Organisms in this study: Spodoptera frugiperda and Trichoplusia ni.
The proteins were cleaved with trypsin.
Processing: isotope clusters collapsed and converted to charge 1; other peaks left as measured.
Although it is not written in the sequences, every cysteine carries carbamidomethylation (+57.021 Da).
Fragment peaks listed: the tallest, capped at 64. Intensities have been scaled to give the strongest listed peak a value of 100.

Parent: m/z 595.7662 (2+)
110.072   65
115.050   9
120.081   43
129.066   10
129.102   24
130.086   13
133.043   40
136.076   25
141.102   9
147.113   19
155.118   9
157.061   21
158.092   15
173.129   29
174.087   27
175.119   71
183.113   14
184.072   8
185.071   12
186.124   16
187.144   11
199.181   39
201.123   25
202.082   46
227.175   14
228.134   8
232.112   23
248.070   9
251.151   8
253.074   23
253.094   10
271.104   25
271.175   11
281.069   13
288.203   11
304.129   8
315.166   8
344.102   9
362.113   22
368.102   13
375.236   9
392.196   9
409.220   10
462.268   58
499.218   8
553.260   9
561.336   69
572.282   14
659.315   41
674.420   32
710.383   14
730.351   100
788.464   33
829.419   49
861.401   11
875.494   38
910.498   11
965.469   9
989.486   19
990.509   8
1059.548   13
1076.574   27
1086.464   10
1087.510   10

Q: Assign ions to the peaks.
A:
175.119,y1
409.220,y3
572.282,y4
659.315,y5
730.351,y6
829.419,y7
202.082,b2
362.113,b3
158.092,y1-NH3
392.196,y3-NH3
184.072,b2-H2O
344.102,b3-H2O
174.087,a2
120.081,imm. F
133.043,imm. C(cam)
136.076,imm. Y

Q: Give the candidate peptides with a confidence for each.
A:
1) NSCVASYFSR [99%]

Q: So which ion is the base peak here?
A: m/z 730.351 is assigned as y6, that is, the last 6 residues (ASYFSR), charge 1+.

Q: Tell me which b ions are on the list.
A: b2 and b3.

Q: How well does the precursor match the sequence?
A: The calculated m/z comes out at 595.7666, for an error of -0.6 ppm.

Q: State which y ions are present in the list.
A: y1, y3, y4, y5, y6 and y7.